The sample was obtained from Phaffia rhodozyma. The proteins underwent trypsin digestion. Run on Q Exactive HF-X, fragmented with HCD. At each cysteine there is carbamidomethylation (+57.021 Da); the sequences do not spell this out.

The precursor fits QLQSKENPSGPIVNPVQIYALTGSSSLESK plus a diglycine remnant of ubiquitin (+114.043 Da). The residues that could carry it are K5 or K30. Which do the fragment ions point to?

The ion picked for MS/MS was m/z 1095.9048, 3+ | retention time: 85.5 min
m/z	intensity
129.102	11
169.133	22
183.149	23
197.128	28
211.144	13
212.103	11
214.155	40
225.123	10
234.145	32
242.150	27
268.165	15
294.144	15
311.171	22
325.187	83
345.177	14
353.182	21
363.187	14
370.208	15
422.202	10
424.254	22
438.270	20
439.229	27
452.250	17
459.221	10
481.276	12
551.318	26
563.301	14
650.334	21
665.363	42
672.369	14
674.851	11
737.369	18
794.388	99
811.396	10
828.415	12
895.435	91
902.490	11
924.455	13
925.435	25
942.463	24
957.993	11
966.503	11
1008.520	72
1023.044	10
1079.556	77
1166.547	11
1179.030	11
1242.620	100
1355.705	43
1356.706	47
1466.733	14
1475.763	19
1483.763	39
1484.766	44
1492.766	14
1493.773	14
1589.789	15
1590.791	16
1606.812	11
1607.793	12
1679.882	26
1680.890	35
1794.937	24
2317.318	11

The residue carrying it is K5: QLQSK[+114.0429]ENPSGPIVNPVQIYALTGSSSLESK. y8 at 794.388, y9 at 895.435 and y12 at 1242.620 can be matched with the modification on K5, but not with it on K30.

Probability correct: 0.99
Labelled peaks:
129.10 → y1-18
169.13 → PV-28 internal
183.15 → PI-28 internal
197.13 → PV internal
211.14 → PI internal
212.10 → NP internal
214.16 → a2
225.12 → b2-17
234.15 → y2
242.15 → b2
268.17 → GPI internal
311.17 → VNP internal
325.19 → PVQ internal
345.18 → y3-18
353.18 → b3-17
363.19 → y3
370.21 → b3
424.25 → PIVN internal
438.27 → PVQI internal
439.23 → b4-18
452.25 → PSGPI internal
459.22 → SK[+114.0429]E internal
551.32 → PSGPIV internal
563.30 → y5
650.33 → y6
672.37 → PVQIYA internal
737.37 → y7
794.39 → y8
811.40 → b6-17
828.42 → b6
895.44 → y9
924.46 → b7-18
925.44 → b7-17
942.46 → b7
1008.52 → y10
1079.56 → y11
1166.55 → b10-17
1242.62 → y12
1355.71 → y13
1356.71 → y13 iso1
1466.73 → y14-17
1483.76 → y14
1484.77 → y14 iso1
1492.77 → b13
1493.77 → b13 iso1
1589.79 → b14-17
1590.79 → b14-17 iso1
1606.81 → b14
1679.88 → y16
1680.89 → y16 iso1